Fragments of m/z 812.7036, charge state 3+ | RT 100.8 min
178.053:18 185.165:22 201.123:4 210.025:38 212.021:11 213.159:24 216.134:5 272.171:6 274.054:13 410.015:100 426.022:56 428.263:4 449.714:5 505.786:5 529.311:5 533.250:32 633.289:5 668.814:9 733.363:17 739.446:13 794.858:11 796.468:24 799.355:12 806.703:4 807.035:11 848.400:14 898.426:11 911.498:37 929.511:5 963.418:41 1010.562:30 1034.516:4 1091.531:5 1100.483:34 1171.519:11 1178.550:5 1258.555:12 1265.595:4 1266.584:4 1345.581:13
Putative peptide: C(+39.99)PRPASFVSDASSKDDSLPC(+57.02)TR (0.35); anything else (0.65)
Peaks accounted for:
533.25 → y4
733.36 → y6 +SL
848.40 → y7 +D
963.42 → y8 +D
1091.53 → y9 +K
1178.55 → y10 +S
1265.60 → y11 +S
633.29 → y11(2+)
668.81 → y12(2+) +A
799.36 → b7
898.43 → b8 +V
449.71 → b8(2+)
1100.48 → b10 +SD
1171.52 → b11 +A
1258.56 → b12 +S
1345.58 → b13 +S
794.86 → b15(2+) +KD
806.70 → precursor-H2O(3+)
807.04 → precursor-NH3(3+)

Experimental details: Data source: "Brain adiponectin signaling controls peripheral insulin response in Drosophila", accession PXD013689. The sample was taken from Drosophila melanogaster. Conditions of this sample: material: whole larvae lysate; extract: anti-Myc immunoprecipitation. Proteins were subjected to digestion with trypsin. The instrument used was Q Exactive.